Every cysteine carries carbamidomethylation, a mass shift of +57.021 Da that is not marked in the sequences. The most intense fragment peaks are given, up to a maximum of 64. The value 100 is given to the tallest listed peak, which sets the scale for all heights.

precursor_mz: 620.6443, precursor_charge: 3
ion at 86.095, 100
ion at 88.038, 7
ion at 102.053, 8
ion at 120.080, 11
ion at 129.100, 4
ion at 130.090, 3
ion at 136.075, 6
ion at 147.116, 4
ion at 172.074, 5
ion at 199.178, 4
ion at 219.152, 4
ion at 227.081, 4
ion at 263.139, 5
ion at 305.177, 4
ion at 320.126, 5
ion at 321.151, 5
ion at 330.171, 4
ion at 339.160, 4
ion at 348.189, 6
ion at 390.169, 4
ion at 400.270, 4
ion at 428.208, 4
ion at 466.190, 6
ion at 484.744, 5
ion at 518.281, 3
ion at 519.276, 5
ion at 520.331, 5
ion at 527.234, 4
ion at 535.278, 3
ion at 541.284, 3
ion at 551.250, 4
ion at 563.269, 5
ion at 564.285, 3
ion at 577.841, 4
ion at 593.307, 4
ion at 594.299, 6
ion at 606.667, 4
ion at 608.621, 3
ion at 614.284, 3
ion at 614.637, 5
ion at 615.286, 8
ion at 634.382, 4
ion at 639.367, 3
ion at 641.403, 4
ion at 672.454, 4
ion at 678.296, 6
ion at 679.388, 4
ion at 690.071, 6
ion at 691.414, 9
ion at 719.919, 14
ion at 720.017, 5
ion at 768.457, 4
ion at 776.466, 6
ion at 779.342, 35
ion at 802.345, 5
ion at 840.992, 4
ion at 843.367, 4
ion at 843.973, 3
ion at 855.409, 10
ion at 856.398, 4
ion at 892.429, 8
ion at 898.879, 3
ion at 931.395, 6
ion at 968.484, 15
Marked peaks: 305.177 (y3 +TGK) | 563.269 (y5 +EE) | 678.296 (y6 +D) | 779.342 (y7 +T) | 390.169 (y7++) | 892.429 (y8 +I) | 593.307 (b5) | 855.409 (b7 +FD) | 428.208 (b7++) | 968.484 (b8 +L) | 484.744 (b8++) | 541.284 (b9++ +I) | 614.637 (p-H2O+++) | 86.095 (imm(L/I)) | 88.038 (imm(D)) | 120.080 (imm(F))
Sequences that fit:
- HLNLDFDLITDEETGK, probability 0.90
Chemical formula: C81H126N20O30
Precursor error: +8.7 ppm
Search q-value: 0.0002

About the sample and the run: The sample material stems from Morus alba. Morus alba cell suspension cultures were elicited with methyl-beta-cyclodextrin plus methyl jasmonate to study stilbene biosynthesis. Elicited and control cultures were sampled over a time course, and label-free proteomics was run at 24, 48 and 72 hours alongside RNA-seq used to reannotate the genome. Recorded for this sample: material: suspension culture cells; extract: total protein, phenol extraction, tryptic digest. The peptides result from digestion with trypsin. Instrument used: 6550 iFunnel Q-TOF LC/MS. Fragmentation used: CID.